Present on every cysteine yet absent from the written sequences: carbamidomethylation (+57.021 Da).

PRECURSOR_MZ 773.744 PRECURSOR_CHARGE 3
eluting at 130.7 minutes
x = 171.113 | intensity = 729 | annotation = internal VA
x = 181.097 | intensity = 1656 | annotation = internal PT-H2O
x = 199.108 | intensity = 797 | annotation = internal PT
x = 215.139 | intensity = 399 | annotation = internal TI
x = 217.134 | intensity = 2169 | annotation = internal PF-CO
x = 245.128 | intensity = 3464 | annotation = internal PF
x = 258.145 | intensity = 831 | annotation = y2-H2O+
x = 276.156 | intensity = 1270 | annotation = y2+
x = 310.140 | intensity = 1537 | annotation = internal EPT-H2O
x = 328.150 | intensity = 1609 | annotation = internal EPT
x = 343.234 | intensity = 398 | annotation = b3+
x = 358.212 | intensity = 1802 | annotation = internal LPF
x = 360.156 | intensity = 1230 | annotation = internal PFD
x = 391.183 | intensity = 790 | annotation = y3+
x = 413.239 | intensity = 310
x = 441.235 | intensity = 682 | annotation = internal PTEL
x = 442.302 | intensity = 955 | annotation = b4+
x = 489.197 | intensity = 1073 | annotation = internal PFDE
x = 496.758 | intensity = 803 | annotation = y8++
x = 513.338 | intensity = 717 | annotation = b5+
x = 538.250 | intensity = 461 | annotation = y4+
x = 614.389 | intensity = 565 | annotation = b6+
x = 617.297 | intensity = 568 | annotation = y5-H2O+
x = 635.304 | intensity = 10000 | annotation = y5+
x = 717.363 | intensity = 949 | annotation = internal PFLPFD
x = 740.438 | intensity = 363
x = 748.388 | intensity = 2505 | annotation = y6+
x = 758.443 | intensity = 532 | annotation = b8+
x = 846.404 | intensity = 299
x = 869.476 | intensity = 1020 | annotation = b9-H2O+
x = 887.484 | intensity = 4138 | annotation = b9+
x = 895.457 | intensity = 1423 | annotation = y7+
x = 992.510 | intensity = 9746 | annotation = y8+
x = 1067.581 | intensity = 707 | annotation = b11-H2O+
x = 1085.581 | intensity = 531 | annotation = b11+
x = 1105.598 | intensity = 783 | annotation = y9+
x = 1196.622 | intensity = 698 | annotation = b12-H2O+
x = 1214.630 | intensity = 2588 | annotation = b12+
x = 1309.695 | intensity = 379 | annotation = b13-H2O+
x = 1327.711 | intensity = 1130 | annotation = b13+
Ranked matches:
1. KTIVATGSEPTELPFLPFDEK	confident
Mods: none; Intensity explained: 98%; Bond coverage: 15 of 20; Protein: Dihydrolipoyl dehydrogenase (LtaPh_3235200, A0A640KRD1); Position in protein: 148-168; Taxon: Leishmania tarentolae; Measured neutral mass: 2318.210 Da; Order taken from the database: K1-I3, G7-S8, P10-T11, E20-K21

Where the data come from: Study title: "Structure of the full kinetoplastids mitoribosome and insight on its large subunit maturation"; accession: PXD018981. The study's record names Leishmania tarentolae and Trypanosoma cruzi cruzi. Protease: trypsin. The instrument in this experiment was Q Exactive.